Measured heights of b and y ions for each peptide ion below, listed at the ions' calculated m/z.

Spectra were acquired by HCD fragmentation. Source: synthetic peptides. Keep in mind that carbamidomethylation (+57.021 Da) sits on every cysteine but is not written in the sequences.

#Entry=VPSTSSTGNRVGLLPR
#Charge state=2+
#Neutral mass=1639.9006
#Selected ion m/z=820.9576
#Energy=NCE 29
peak m/z intensity Annotation
1 175.12 0.79 y1
2 197.13 0.29 b2
3 272.17 1.00 y2
4 385.26 0.29 y3
5 555.36 0.43 y5
6 628.86 0.21 y12++
7 654.43 0.50 y6
8 679.38 0.14 y13++
9 685.38 0.21 b14++
10 722.90 0.21 y14++
11 771.42 0.93 y15++
12 831.38 0.21 b9
13 987.49 0.14 b10
14 1143.58 0.21 b12
15 1256.71 0.14 y12
16 1369.74 0.71 b14
17 1466.80 0.14 b15
//

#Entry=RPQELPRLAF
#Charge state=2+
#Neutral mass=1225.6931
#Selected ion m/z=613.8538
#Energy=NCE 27
peak m/z intensity Annotation
1 166.09 0.53 y1
2 237.12 0.29 y2
3 254.16 0.15 b2
4 439.25 1.00 b7++
5 487.28 0.47 y8++
6 495.80 0.19 b8++
7 511.26 0.51 b4
8 531.31 0.91 b9++
9 535.80 0.33 y9++
10 603.36 0.21 y5
11 624.35 0.63 b5
12 716.45 0.53 y6
13 845.49 0.14 y7
14 973.55 0.42 y8
15 1070.60 0.81 y9
//

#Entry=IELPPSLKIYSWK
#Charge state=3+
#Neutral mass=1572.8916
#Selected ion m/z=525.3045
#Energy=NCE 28
peak m/z intensity Annotation
1 147.11 0.02 y1
2 243.13 0.40 b2
3 333.19 0.01 y2
4 356.22 0.04 b3
5 561.32 0.10 y9++
6 583.29 0.02 y4
7 609.85 1.00 y10++
8 666.39 0.45 y11++
9 696.37 0.02 y5
10 730.91 0.15 y12++
11 824.47 0.01 y6
12 1121.64 0.11 y9
13 1218.69 0.02 y10
//

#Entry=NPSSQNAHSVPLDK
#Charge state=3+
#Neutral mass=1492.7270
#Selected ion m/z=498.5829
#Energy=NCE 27
peak m/z intensity Annotation
1 147.11 0.32 y1
2 212.10 0.27 b2
3 236.64 0.10 y4++
4 262.14 0.17 y2
5 398.22 0.22 y7++
6 433.74 0.22 y8++
7 472.28 0.78 y4
8 490.76 0.78 y9++
9 554.79 0.22 y10++
10 571.34 0.10 y5
11 598.31 0.78 y11++
12 641.82 1.00 y12++
13 658.38 0.41 y6
14 690.35 0.49 y13++
15 795.44 0.15 y7
//

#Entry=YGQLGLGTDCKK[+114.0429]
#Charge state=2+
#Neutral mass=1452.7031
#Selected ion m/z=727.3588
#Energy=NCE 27
peak m/z intensity Annotation
1 221.09 0.06 b2
2 261.16 0.12 y1
3 349.15 0.68 b3
4 389.25 0.07 y2
5 462.23 0.13 b4
6 519.26 0.10 b5
7 549.28 0.23 y3
8 553.29 0.05 y9++
9 617.32 0.07 y10++
10 632.34 0.12 b6
11 645.83 0.06 y11++
12 664.31 0.10 y4
13 689.36 0.02 b7
14 765.36 0.17 y5
15 790.41 0.01 b8
16 822.38 0.85 y6
17 905.44 0.04 b9
18 935.46 0.30 y7
19 992.48 1.00 y8
20 1105.57 0.40 y9
21 1193.56 0.04 b11
22 1290.65 0.02 y11
//

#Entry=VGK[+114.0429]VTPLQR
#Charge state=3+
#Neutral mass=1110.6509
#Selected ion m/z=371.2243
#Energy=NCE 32
peak m/z intensity Annotation
1 157.10 0.04 b2
2 175.12 0.16 y1
3 200.12 0.01 b3++
4 257.16 0.19 y4++
5 303.18 0.23 y2
6 399.24 0.20 b3
7 416.26 0.33 y3
8 469.28 0.02 b8++
9 498.30 0.05 b4
10 513.31 1.00 y4
11 599.35 0.03 b5
12 614.36 0.11 y5
13 713.43 0.08 y6
//

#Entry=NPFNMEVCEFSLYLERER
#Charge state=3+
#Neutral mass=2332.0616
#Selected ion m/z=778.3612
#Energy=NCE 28
peak m/z intensity Annotation
1 175.12 0.05 y1
2 212.10 0.11 b2
3 230.63 0.03 y3++
4 359.17 0.20 b3
5 473.21 0.06 b4
6 533.29 0.02 y8++
7 604.25 0.02 b5
8 606.82 0.07 y9++
9 671.34 0.03 y10++
10 751.36 0.40 y11++
11 800.89 0.41 y12++
12 865.41 0.54 y13++
13 930.93 0.55 y14++
14 987.96 1.00 y15++
15 1061.49 0.49 y16++
//